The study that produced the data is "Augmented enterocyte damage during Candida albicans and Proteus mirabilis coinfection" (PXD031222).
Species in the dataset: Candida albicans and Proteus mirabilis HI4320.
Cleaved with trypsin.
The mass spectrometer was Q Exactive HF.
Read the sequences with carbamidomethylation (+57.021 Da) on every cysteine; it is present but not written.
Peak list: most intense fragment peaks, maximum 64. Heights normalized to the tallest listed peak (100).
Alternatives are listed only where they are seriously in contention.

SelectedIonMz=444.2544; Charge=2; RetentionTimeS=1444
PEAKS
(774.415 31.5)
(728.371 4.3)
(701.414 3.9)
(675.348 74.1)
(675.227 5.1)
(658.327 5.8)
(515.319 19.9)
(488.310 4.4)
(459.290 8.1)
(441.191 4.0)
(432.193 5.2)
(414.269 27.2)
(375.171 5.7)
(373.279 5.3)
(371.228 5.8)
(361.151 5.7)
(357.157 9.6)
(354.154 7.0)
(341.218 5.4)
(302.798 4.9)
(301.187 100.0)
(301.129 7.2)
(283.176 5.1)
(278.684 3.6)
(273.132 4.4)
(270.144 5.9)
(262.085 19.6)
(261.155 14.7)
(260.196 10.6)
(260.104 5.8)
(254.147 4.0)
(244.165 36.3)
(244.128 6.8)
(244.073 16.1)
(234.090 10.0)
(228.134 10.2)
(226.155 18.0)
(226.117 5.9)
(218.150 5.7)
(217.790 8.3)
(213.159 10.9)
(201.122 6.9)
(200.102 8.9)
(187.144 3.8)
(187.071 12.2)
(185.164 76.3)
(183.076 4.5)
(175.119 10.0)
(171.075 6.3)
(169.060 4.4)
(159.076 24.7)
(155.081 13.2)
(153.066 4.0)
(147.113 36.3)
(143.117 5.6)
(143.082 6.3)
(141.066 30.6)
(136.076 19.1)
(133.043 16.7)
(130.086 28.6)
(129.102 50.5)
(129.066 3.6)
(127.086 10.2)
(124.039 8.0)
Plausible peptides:
1. IVCTIGPK - high, 99%
Mods: only the fixed ones | Formula: C39H70N10O11S | Calculated mass: 886.4946 Da | Explained intensity: 68% | Bonds covered: 7 of 7 | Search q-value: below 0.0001 | Neutral mass: 886.494 Da
Peak assignments:
mz,ion
301.187,y3
185.164,a2
675.348,y6
129.102,y1-H2O
147.113,y1
244.165,y2
774.415,y7
130.086,y1-NH3
414.269,y4
515.319,y5
262.085,CT internal
226.155,y2-H2O
133.043,C(cam) immonium
244.073,CT-H2O internal
155.081,GP internal
213.159,b2
127.086,GP-CO internal
234.090,CT-CO internal
357.157,CTI-H2O internal
658.327,y6-NH3
260.104,VC internal
375.171,CTI internal
361.151,VCT internal
432.193,CTIG internal
283.176,y3-H2O